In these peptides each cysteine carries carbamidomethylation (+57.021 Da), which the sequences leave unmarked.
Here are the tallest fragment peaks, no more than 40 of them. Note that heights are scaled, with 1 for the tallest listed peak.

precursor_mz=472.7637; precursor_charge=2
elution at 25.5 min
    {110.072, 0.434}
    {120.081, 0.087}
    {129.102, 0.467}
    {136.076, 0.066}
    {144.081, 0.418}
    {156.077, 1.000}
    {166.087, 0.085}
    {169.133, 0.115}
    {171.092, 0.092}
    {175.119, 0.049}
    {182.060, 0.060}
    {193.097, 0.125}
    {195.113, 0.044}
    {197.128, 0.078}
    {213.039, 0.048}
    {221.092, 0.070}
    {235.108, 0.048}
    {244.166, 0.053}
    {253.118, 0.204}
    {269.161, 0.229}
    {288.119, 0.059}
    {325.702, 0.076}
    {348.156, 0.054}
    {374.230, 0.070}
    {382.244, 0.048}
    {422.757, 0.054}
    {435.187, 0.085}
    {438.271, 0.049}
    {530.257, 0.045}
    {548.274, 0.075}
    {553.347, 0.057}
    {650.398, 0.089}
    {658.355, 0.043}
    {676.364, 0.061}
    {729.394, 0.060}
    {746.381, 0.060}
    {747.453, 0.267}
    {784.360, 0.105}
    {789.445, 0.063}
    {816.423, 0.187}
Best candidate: KSYAGPPPK
Posterior probability: 85%
Other candidates: something else, probability 15%
Mods: none; Calculated mass: 943.5127 Da; Matched intensity: 16%; Protein's organism: Homo sapiens; Precursor neutral mass: 943.513 Da
Labelled peaks: y1-H2O at 129.102, y8 at 816.423, immonium Y at 136.076, y7 at 729.394, y2 at 244.166, y4 at 438.271

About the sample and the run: Organism of origin: Homo sapiens. Nuclear extracts by sequential fractionation, anti-Flag immunoprecipitation with Protein A/G beads, acid elution, trypsin digestion; label-free DDA LC-MS/MS on Q Exactive HF Orbitrap. Sample details: material: nuclear extract; genotype: doxycycline-inducible 3xFlag-VCX3A; extract: anti-Flag immunoprecipitate. Protease used: trypsin. The instrument in this experiment was Q Exactive HF; ions were fragmented by HCD.